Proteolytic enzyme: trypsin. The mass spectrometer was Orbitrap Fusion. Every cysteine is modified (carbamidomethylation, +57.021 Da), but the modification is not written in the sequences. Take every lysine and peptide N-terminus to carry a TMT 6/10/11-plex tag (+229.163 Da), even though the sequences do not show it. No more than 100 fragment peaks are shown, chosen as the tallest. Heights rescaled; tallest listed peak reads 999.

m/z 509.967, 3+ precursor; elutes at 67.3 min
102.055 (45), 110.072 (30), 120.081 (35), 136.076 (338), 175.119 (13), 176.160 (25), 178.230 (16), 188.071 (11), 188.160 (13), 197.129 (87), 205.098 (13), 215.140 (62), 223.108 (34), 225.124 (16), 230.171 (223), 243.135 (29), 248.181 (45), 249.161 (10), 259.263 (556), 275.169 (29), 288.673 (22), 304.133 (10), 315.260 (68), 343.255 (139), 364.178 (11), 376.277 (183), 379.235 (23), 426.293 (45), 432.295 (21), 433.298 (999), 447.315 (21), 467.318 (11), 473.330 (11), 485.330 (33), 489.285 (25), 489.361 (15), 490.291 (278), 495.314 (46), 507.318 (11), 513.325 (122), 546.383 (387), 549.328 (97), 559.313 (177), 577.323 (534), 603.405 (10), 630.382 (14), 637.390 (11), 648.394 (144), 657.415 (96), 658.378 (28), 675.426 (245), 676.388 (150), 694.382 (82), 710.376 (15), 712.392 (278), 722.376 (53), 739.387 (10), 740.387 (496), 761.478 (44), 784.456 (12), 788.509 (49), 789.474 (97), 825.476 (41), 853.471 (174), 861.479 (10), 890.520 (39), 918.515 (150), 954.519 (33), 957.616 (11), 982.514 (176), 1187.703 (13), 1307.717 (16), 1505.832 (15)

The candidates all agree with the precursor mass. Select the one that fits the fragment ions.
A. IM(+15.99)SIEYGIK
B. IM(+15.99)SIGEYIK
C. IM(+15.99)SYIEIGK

C

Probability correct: 99%
Peak labels: 376.277 y1; 433.298 y2; 546.383 y3; 675.426 y4; 788.509 y5; 343.255 b1; 490.291 b2; 577.323 b3; 740.387 b4; 853.471 b5; 982.514 b6; 657.415 y4-H2O; 426.293 b2-CH4SO; 513.325 b3-CH4SO; 559.313 b3-H2O; 676.388 b4-CH4SO; 722.376 b4-H2O; 789.474 b5-CH4SO; 918.515 b6-CH4SO; 315.260 a1; 549.328 a3; 712.392 a4; 825.476 a5; 954.519 a6; 215.140 int. IE-CO; 225.124 int. IE-H2O; 243.135 int. IE; 102.055 E immonium; 136.076 Y immonium; 230.171 cleaved tag